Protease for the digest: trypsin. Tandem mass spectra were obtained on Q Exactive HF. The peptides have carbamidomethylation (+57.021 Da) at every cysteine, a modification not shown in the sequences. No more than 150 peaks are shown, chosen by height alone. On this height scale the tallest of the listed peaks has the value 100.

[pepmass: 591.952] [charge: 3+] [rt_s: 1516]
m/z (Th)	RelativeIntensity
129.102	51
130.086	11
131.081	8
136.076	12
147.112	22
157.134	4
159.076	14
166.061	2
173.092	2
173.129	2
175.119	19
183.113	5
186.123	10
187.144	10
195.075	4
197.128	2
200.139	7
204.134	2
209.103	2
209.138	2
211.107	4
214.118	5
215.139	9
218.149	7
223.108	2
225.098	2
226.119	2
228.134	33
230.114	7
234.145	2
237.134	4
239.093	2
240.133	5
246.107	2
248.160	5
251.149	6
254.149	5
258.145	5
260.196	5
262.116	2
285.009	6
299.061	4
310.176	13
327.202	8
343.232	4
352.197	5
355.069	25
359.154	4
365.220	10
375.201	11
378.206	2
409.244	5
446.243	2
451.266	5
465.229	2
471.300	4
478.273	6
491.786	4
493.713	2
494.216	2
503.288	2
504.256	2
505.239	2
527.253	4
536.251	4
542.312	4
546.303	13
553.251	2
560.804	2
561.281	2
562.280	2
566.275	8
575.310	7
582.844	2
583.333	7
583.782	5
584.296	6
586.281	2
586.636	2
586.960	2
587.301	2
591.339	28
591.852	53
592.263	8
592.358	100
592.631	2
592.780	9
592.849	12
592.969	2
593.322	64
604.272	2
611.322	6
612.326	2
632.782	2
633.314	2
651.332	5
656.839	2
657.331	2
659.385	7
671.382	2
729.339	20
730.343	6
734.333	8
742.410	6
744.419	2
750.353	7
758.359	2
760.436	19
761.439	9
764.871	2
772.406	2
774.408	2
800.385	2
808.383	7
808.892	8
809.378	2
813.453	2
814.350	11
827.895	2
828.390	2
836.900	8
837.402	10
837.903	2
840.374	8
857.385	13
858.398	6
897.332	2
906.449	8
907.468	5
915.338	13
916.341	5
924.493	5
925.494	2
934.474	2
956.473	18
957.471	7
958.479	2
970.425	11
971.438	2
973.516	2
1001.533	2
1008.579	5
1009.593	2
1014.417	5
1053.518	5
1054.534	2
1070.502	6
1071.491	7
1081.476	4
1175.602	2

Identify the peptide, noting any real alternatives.
TGSTDHSDNVTIHVYK
Certainty: 0.99
Other contenders: -

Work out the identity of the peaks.
129.102,y1-H2O
130.086,y1-NH3
131.081,a2
136.076,imm Y
147.112,y1
159.076,b2
246.107,b3
310.176,y2
352.197,int(TIH)
409.244,y3
451.266,int(VTIH)
478.273,y8-H2O²⁺
546.303,y4
586.281,precursor-NH3³⁺
656.839,y11²⁺
659.385,y5
760.436,y6
761.439,y6 M+1
764.871,y13²⁺
808.383,y14²⁺
808.892,y14²⁺ M+1
827.895,y15-H2O²⁺
828.390,y15-NH3²⁺
836.900,y15²⁺
837.402,y15²⁺ M+1
837.903,y15²⁺ M+2
897.332,b9-H2O
915.338,b9
916.341,b9 M+1
1014.417,b10
1175.602,y10
Another precursor seems to contribute: TQEIGTAASTAAAEPAKR (3+, m/z 591.64): y1 175.119, b2 230.114, b3 359.154, y4 471.300, y6 671.382, y8 813.453, y10 1001.533